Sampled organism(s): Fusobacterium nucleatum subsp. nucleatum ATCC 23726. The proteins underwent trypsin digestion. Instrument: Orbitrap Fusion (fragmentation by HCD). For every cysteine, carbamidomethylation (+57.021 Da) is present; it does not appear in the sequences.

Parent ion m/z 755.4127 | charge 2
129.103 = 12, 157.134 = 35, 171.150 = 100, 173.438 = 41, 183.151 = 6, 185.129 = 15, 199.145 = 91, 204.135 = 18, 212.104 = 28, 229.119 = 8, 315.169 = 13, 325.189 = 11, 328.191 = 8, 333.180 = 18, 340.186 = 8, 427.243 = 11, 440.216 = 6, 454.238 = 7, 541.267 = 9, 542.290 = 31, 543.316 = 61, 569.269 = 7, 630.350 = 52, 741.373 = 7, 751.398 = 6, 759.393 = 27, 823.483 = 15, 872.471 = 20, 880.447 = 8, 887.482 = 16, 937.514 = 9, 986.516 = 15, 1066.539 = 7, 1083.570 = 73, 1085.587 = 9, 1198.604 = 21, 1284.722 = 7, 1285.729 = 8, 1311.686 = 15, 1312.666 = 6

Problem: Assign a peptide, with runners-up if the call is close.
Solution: VVIDPNLESPIEGK (almost certain, 99%)

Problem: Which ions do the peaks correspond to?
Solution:
204.14 y2
333.18 y3
543.32 y5
630.35 y6
759.39 y7
872.47 y8
986.52 y9
1083.57 y10
542.29 y10 2+
1198.60 y11
1311.69 y12
199.15 b2
129.10 y1-H2O
315.17 y3-H2O
741.37 y7-H2O
1066.54 y10-NH3
171.15 a2
212.10 internal PN
229.12 internal ID
325.19 internal PNL
340.19 internal PIE
440.22 internal IDPN
541.27 internal PNLES

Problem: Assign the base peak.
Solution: The peak at m/z 171.150 is the ion a2, which here means the first 2 residues (VV), charge 1+, minus CO.

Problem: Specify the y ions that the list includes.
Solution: y2, y3, y5, y6, y7, y8, y9, y10, y11 and y12.